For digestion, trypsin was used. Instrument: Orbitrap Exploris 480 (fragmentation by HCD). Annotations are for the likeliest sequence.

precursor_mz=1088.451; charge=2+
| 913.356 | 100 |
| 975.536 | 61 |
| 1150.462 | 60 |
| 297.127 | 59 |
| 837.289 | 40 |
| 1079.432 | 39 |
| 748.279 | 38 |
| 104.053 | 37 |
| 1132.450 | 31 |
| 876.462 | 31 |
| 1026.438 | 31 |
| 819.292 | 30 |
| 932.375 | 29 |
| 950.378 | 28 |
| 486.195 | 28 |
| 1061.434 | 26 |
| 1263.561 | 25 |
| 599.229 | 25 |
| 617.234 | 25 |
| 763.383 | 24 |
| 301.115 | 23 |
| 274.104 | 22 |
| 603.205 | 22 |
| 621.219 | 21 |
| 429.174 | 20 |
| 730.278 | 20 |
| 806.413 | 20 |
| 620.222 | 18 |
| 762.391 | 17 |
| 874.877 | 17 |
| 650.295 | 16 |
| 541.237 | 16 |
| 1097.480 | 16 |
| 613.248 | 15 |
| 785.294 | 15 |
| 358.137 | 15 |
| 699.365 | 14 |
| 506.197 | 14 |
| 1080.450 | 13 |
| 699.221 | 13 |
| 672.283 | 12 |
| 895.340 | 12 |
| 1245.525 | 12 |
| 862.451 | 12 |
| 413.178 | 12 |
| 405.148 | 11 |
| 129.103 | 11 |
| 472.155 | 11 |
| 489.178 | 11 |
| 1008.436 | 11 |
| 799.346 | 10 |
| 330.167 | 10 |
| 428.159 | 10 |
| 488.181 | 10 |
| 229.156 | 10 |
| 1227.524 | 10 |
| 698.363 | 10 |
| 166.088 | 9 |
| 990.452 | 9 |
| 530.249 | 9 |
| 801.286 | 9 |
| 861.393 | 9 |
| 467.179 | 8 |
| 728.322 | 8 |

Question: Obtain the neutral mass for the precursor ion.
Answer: 2174.887 Da, obtained as 2 × (m/z − 1.00728).

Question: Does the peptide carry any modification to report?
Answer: None.

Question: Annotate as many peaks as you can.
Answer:
ion	m/z
y9	913.356
b11	1150.462
y2	297.127
b8	837.289
b10	1079.432
imm. M	104.053
b11-H2O	1132.450
y10	1026.438
b8-H2O	819.292
b9-H2O	932.375
b9	950.378
b12	1263.561
internal GDQ	301.115
b3	274.104
b6-H2O	603.205
b6	621.219
y11	1097.480
y5	613.248
y7	785.294
internal GDQG	358.137
b5	506.197
y11-NH3	1080.450
y9-H2O	895.340
b12-H2O	1245.525
b4	405.148
y10-H2O	1008.436
internal SEI	330.167
b5-H2O	488.181
y1	166.088
y4-H2O	467.179

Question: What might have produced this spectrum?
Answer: SGEMTDSEIEAIGAGDQGMMF
P(correct): 99%

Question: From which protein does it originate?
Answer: S-adenosylmethionine synthase (metK, A0A1M4WNJ2, Desulfofundulus australicus), residues 115 to 135.

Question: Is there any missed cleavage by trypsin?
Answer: No site was missed.

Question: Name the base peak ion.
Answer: Ion y9 is the peak at m/z 913.356: the last 9 residues (GAGDQGMMF), charge 1+.